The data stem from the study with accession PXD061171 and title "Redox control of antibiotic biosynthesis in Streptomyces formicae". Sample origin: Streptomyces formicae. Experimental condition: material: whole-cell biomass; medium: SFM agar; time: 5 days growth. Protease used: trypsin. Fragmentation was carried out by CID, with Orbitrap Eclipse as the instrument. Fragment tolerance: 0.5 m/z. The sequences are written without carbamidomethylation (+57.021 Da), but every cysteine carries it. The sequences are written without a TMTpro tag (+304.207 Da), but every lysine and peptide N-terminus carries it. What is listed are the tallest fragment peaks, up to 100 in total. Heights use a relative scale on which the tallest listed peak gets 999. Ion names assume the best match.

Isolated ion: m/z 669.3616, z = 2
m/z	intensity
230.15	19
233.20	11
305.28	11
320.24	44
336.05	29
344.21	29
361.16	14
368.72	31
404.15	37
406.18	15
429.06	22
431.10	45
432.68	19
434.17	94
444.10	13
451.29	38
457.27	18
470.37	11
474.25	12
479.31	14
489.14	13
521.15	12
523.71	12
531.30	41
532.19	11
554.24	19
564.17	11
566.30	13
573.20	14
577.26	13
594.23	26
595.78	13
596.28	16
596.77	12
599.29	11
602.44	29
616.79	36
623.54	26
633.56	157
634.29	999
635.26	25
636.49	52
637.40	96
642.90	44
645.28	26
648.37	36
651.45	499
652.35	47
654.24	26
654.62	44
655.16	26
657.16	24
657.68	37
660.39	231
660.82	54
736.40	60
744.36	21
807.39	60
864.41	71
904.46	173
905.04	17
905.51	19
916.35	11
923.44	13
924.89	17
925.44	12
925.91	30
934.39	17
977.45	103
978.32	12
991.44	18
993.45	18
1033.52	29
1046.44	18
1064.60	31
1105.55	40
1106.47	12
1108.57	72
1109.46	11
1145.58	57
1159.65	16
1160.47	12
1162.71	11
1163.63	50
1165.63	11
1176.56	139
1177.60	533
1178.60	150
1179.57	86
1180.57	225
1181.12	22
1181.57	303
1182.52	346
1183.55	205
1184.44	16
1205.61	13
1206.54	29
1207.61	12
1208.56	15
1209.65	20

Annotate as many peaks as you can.
y3-NH3 at 344.21, b1 at 434.17, y5 at 531.30, y5 M+1 at 532.19, b2 at 594.23, y6 at 602.44, a3 at 637.40, prec-H2O^2 at 660.39, b4 at 736.40, y8 at 744.36, b5 at 807.39, b6 at 864.41, y9 at 904.46, b7 at 977.45, b7 M+1 at 978.32, b8 at 1064.60, b9-H2O at 1145.58, b9 at 1163.63

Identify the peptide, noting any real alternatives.
* ECAAAGISVR 99%

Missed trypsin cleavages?
The peptide contains none.

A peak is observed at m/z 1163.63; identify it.
The ion b9 accounts for m/z 1163.63: the first 9 residues (ECAAAGISV), charge 1+.